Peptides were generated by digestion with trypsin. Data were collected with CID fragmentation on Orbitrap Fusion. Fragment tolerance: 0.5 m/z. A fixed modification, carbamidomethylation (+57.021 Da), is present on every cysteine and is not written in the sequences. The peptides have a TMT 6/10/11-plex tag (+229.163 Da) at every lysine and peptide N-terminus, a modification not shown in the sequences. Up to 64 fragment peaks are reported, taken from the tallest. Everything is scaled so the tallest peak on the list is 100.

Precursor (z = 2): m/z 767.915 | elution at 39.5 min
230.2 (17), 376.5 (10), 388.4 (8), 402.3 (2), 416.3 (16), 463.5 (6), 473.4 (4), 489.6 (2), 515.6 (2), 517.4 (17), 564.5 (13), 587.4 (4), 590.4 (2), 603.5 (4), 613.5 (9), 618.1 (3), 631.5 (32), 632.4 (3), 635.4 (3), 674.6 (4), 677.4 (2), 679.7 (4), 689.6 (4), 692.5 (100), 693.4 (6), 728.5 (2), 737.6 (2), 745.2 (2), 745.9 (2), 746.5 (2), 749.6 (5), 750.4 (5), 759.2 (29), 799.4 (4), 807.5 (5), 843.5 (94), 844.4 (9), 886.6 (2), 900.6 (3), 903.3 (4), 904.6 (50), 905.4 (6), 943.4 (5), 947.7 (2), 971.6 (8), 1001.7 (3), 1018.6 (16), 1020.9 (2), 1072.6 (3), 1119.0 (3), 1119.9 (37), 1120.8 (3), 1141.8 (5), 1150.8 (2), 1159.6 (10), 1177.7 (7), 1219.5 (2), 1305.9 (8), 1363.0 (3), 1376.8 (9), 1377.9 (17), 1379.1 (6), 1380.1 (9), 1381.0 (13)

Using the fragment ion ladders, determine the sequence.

The precursor at m/z 767.915 with charge 2+ has a neutral mass of 1533.815 Da.

y ladder, starting at 19.018 for water plus a proton, read from the C-terminus:
y1 376.5: +357.5 = K(+229.16)
y2 463.5: +87.0 = S
y3 564.5: +101.0 = T
y4 635.4: +70.9 = A
y5 692.5: +57.1 = G
y6 807.5: +115.0 = D
y7 904.6: +97.1 = P
y8 1018.6: +114.0 = N
y9 1119.9: +101.3 = T
Last y ion to MH+: 414.9 = W with the terminal +229.16

The b ladder begins at 1.007 (a proton) and is read from the N-terminus:
b1 416.3: +415.3 = W with the terminal +229.16
b2 517.4: +101.1 = T
b3 631.5: +114.1 = N
b4 728.5: +97.0 = P
b5 843.5: +115.0 = D
b6 900.6: +57.1 = G
b7 971.6: +71.0 = A
b8 1072.6: +101.0 = T
b9 1159.6: +87.0 = S
Step from the last b ion to MH+ less water: 357.2 = K(+229.16)

Match: WTNPDGATSK, calculated mass 1533.819 Da.

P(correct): 0.99
Annotated peaks:
376.5: y1
388.4: a1
416.3: b1
463.5: y2
517.4: b2
564.5: y3
603.5: a3
613.5: b3-H2O
631.5: b3
632.4: b3 iso1
635.4: y4
674.6: y5-H2O
692.5: y5
693.4: y5 iso1
728.5: b4
759.2: parent-H2O 2+
807.5: y6
843.5: b5
844.4: b5 iso1
886.6: y7-H2O
900.6: b6
904.6: y7
905.4: y7 iso1
971.6: b7
1001.7: y8-NH3
1018.6: y8
1072.6: b8
1119.9: y9
1120.8: y9 iso1
1141.8: b9-H2O
1159.6: b9